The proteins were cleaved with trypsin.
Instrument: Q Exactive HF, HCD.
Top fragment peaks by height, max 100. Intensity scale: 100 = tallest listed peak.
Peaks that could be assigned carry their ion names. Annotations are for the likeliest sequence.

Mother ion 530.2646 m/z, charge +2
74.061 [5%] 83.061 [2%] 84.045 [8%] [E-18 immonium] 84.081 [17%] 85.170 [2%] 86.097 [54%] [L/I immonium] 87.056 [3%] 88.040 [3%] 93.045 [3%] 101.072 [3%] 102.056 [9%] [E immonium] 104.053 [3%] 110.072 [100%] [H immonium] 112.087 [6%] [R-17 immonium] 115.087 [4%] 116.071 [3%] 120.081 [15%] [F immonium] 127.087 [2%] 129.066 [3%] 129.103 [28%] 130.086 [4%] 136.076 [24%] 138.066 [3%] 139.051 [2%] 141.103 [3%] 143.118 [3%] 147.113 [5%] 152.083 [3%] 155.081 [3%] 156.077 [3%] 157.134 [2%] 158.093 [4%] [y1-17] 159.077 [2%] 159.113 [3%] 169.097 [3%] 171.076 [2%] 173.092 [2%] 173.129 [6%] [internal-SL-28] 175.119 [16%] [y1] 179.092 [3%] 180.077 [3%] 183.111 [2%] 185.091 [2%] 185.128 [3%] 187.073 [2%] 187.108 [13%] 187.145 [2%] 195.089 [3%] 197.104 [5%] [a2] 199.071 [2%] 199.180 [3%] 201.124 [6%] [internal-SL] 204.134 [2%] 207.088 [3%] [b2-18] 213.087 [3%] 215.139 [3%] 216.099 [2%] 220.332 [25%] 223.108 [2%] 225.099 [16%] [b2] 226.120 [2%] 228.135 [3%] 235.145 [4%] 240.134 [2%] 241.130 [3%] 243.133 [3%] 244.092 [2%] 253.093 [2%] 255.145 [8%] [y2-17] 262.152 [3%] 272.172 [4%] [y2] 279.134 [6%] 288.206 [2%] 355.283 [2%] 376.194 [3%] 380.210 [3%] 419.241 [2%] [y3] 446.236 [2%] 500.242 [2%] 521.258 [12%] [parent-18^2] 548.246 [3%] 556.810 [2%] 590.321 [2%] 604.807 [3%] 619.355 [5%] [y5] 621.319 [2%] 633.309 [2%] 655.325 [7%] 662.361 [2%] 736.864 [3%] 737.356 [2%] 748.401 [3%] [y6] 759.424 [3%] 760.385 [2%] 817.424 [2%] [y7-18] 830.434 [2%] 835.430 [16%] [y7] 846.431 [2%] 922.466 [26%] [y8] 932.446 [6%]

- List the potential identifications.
  HSSESLFPR [almost certain, 99%]

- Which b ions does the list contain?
  b2.